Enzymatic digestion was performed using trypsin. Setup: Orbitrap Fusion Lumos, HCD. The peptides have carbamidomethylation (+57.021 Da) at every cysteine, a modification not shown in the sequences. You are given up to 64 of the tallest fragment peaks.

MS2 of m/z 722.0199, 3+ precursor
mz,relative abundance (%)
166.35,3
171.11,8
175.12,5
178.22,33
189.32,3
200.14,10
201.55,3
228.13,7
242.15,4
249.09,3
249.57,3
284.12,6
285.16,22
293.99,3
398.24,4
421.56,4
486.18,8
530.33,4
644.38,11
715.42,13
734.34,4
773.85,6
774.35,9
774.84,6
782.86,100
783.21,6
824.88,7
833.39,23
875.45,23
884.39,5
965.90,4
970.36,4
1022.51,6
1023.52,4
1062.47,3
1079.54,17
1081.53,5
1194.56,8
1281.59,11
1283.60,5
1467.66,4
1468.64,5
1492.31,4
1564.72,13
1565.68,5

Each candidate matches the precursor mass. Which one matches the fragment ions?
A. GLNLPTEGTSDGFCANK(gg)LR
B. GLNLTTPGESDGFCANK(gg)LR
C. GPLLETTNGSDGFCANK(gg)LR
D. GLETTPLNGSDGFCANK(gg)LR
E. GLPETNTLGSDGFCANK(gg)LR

Option B.

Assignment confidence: very strong
Peak annotations:
* 171.11 = b2
* 175.12 = y1
* 200.14 = internal LN-CO
* 228.13 = internal LN
* 284.12 = internal PGE
* 285.16 = b3
* 398.24 = b4
* 486.18 = internal PGESD
* 644.38 = y4
* 715.42 = y5
* 734.34 = y12++
* 773.85 = y13-H2O++
* 774.35 = y13-NH3++
* 782.86 = y13++
* 833.39 = y14++
* 875.45 = y6
* 1022.51 = y7
* 1079.54 = y8
* 1194.56 = y9
* 1281.59 = y10
* 1467.66 = y12
* 1564.72 = y13